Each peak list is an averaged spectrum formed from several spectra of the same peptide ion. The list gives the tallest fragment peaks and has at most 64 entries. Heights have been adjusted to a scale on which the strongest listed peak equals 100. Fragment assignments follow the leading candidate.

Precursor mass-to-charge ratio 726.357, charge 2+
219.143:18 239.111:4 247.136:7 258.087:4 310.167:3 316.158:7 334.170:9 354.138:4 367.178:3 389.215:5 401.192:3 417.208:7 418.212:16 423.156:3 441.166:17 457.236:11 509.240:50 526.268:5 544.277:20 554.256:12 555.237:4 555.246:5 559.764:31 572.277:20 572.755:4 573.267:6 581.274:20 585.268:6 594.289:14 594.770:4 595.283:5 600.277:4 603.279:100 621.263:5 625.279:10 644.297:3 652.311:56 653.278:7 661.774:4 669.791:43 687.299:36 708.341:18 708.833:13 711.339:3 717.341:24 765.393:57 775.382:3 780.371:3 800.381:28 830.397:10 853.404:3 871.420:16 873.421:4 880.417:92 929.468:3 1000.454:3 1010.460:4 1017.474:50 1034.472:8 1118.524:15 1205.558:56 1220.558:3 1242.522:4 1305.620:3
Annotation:
418.212  y3
581.274  y4
652.311  y5
765.393  y6
880.417  y7
1017.474  y8
509.240  y8 2+
1118.524  y9
559.764  y9 2+
1205.558  y10
603.279  y10 2+
247.136  b2
334.170  b3
572.277  b5
687.299  b6
800.381  b7
871.420  b8
1034.472  b9
1220.558  b10
401.192  y3-NH3
1000.454  y8-NH3
594.770  y10-NH3 2+
644.297  y11-NH3 2+
316.158  b3-H2O
417.208  b4-H2O
554.256  b5-H2O
853.404  b8-H2O
219.143  a2
544.277  a5
717.341  precursor-H2O 2+
239.111  internal-TH
354.138  internal-THD
441.166  internal-STHD
Proposed peptide: FVSTHDIAYWGR (99%)
Mods: none; Molecular formula: C68H94N18O18; Calculated mass: 1450.6993 Da; Share of listed intensity explained: 78%; Backbone bonds with an ion: 9 of 11; Stretches of unproven order: F1-V2, G11-R12

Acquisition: Source organism: Zea mays. Fragmentation technique: CID.